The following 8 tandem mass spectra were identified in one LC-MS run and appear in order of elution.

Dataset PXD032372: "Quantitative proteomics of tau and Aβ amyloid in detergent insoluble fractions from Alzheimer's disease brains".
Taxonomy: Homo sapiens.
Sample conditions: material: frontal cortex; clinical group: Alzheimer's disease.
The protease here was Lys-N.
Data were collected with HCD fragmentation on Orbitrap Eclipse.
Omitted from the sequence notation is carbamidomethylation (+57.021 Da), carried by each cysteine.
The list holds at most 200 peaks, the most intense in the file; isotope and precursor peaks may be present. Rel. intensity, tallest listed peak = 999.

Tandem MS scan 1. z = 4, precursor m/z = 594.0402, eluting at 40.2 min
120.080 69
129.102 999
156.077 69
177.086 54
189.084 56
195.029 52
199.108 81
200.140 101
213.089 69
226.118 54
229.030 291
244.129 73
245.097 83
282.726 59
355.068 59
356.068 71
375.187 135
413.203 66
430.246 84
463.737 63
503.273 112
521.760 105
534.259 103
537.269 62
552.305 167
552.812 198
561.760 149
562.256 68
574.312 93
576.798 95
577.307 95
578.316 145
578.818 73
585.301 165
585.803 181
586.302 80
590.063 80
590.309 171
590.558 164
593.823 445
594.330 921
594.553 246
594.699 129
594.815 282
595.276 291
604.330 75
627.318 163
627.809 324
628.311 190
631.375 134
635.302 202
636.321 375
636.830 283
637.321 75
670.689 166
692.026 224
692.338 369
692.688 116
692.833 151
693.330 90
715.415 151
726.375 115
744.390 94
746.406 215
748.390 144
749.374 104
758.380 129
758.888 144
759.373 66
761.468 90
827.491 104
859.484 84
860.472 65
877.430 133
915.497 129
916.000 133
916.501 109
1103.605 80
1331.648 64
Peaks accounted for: 129.102: b2^2+; 244.129: y2-NH3; 521.760: b10^2+; 534.259: y5; 627.809: b12^2+; 628.311: b12^2+ iso1; 635.302: y6; 692.338: b13^2+; 748.390: y7; 877.430: y8; 1331.648: y12
Call: KKAIEDEGGNPDEIEITSEGNK (confidence 90%)

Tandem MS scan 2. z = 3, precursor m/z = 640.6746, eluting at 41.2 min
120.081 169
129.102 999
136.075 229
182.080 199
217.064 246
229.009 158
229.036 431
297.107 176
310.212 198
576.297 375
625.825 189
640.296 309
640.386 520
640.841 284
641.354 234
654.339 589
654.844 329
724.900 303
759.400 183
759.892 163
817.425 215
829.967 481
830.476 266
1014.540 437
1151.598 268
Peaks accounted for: 310.212: internal-PIV; 576.297: y12^2+; 625.825: y13^2+; 724.900: y15^2+; 829.967: y17^2+; 1014.540: y11; 1151.598: y12
Call: M[+15.9949]NPIVVVHGGGAGPISKDR (confidence 90%)

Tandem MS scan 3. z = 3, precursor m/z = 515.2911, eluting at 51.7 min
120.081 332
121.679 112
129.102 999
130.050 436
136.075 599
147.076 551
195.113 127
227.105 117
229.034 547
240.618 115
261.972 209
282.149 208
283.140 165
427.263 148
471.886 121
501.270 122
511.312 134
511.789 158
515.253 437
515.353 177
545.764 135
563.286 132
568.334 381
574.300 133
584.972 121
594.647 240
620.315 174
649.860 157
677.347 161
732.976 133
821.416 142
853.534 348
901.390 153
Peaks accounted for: 130.050: y1-NH3; 136.075: immonium Y; 147.076: y1; 283.140: internal-PAN; 427.263: b8^2+; 511.312: b10^2+; 568.334: b11^2+; 649.860: b12^2+; 853.534: b8
Call: KVGREGIIPANYVQ (confidence 90%)

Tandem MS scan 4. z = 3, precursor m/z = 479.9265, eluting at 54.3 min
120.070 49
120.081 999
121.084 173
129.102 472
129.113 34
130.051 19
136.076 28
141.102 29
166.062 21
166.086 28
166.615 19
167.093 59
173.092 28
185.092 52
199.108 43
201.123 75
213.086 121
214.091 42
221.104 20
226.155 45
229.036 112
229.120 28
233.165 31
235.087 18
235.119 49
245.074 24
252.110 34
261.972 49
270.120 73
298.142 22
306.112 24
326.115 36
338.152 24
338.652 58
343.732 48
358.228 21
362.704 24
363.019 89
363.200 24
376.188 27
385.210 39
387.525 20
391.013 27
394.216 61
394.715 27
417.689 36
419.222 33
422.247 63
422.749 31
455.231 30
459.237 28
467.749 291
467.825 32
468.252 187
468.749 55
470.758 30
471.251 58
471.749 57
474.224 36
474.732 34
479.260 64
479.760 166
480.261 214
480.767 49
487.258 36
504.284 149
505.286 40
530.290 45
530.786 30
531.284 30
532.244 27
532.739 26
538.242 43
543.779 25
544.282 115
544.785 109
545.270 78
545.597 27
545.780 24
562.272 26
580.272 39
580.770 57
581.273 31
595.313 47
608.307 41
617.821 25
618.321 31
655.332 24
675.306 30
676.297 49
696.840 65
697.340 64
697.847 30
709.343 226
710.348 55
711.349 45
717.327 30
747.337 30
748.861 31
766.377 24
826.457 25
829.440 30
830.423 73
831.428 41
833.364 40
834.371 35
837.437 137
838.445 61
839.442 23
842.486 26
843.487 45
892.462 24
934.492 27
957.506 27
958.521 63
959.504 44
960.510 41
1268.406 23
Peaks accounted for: 120.081: immonium F; 121.084: immonium F iso1; 129.113: immonium R; 166.086: y1; 326.115: y2; 376.188: internal-FLD; 419.222: y6^2+; 459.237: y7-NH3^2+; 467.749: y7^2+; 468.252: y7^2+ iso1; 468.749: y7^2+ iso2; 487.258: b4-NH3; 504.284: b4; 505.286: b4 iso1; 655.332: y10^2+; 709.343: y5; 710.348: y5 iso1; 711.349: y5 iso2; 826.457: b7-NH3; 837.437: y6; 838.445: y6 iso1; 839.442: y6 iso2; 934.492: y7
Call: KFLDPKNRICF (confidence 99%)

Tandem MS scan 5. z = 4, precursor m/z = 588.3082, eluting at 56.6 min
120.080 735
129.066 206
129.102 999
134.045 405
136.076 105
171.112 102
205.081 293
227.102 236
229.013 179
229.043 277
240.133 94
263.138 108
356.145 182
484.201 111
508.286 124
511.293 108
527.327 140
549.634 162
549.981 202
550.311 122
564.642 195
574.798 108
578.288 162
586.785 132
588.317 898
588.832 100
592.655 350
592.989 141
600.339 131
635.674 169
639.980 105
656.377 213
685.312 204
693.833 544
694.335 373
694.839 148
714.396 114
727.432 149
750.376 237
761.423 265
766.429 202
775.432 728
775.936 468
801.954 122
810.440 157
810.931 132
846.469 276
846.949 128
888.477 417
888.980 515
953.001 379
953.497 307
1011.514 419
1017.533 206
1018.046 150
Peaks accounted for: 134.045: y1; 205.081: y2; 356.145: internal-EEP; 484.201: internal-PEEQ; 527.327: b4; 549.634: b14^3+; 592.655: b15^3+; 592.989: b15^3+ iso1; 635.674: b16^3+; 656.377: b5; 766.429: b13-H2O^2+; 775.432: b13^2+; 775.936: b13^2+ iso1; 888.477: b15^2+; 888.980: b15^2+ iso1; 953.001: b16^2+; 953.497: b16^2+ iso1; 1011.514: b8
Call: KRLEEPEEPKVLTPEEQLAD (confidence 90%)

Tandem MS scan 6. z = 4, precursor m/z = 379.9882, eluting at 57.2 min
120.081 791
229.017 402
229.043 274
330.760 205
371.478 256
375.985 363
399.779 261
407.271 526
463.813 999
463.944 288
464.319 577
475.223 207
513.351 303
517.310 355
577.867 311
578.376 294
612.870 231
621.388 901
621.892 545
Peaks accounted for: 120.081: immonium F; 407.271: y6^2+; 463.813: y7^2+; 513.351: y8^2+; 577.867: y9^2+; 612.870: y10-NH3^2+; 621.388: y10^2+; 621.892: y10^2+ iso1
Call: KFSEVLKRLRLQ (confidence 90%)

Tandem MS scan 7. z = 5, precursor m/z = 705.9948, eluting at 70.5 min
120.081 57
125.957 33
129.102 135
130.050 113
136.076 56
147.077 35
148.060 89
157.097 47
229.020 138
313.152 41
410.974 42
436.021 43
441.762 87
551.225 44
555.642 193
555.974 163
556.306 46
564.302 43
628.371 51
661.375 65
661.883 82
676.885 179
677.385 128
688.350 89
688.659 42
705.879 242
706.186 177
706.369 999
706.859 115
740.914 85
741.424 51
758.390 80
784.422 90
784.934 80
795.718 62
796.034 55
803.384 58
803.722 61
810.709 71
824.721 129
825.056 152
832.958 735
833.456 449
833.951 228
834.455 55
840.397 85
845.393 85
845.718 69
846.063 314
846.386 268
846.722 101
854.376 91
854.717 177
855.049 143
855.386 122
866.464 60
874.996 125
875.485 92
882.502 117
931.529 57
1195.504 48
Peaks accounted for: 313.152: internal-PSGA; 441.762: b9^2+; 555.642: y17^3+; 555.974: y17^3+ iso1; 556.306: y17^3+ iso2; 628.371: y12^2+; 661.375: b14^2+; 676.885: y13^2+; 677.385: y13^2+ iso1; 740.914: y15^2+; 784.422: y16^2+; 832.958: y17^2+; 833.456: y17^2+ iso1; 833.951: y17^2+ iso2; 834.455: y17^2+ iso3; 866.464: b19-NH3^2+; 874.996: b19^2+; 882.502: b9; 931.529: y8
Call: KRPASTAGLPTAGLPTATGLPSGAPPGVATIRRTPST (confidence 90%)

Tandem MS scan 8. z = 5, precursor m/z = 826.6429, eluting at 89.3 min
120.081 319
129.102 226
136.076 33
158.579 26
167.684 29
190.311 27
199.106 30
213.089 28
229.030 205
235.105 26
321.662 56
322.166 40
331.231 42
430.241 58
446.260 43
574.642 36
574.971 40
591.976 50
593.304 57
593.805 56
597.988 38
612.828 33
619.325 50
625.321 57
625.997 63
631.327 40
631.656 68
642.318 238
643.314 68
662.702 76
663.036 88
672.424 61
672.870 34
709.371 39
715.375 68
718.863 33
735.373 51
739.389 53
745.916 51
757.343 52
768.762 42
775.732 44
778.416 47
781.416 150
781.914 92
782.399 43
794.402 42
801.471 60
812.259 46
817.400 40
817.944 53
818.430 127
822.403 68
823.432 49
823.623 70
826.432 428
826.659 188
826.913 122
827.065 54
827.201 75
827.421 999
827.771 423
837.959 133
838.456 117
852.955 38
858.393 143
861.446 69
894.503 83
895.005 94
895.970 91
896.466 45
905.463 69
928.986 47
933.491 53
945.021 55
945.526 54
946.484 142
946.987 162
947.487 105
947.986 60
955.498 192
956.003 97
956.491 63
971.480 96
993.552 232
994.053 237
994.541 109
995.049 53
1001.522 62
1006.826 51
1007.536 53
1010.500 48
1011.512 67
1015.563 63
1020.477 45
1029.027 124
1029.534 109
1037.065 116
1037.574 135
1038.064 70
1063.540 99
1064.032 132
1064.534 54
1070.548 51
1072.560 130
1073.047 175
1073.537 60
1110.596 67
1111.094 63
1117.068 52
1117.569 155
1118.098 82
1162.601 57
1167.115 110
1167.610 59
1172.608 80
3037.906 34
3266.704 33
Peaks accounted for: 120.081: immonium F; 129.102: y1-H2O; 136.076: immonium Y; 331.231: y3; 446.260: y4; 574.642: b16^3+; 662.702: y18^3+; 663.036: y18^3+ iso1; 672.424: y6; 715.375: b20^3+; 745.916: b13^2+; 781.416: y14^2+; 781.914: y14^2+ iso1; 801.471: y7; 817.944: b15^2+; 837.959: y15^2+; 838.456: y15^2+ iso1; 852.955: b16-NH3^2+; 861.446: b16^2+; 894.503: y16^2+; 895.005: y16^2+ iso1; 895.970: b17-H2O^2+; 896.466: b17-H2O^2+ iso1; 945.021: y17^2+; 945.526: y17^2+ iso1; 946.484: b18-H2O^2+; 946.987: b18-H2O^2+ iso1; 947.487: b18-H2O^2+ iso2; 947.986: b18-H2O^2+ iso3; 955.498: b18^2+; 956.003: b18^2+ iso1; 993.552: y18^2+; 994.053: y18^2+ iso1; 1029.027: b19^2+; 1029.534: b19^2+ iso1; 1037.065: y19^2+; 1037.574: y19^2+ iso1; 1063.540: b20-H2O^2+; 1064.032: b20-H2O^2+ iso1; 1064.534: b20-H2O^2+ iso2; 1072.560: b20^2+; 1110.596: y20^2+; 1111.094: y20^2+ iso1; 1162.601: b22-H2O^2+
Call: KNLTRATARAPYFSGSSTFSPTILSSDKETIEIIDLAK (confidence 90%)
Probably co-isolated: KNRPTSISWDGLDSGKLYTLVLTDPDAPSR [z=4] - 430.241: y4; 642.318: y6; 757.343: y7; 858.393: y8; 971.480: y9; 1070.548: y10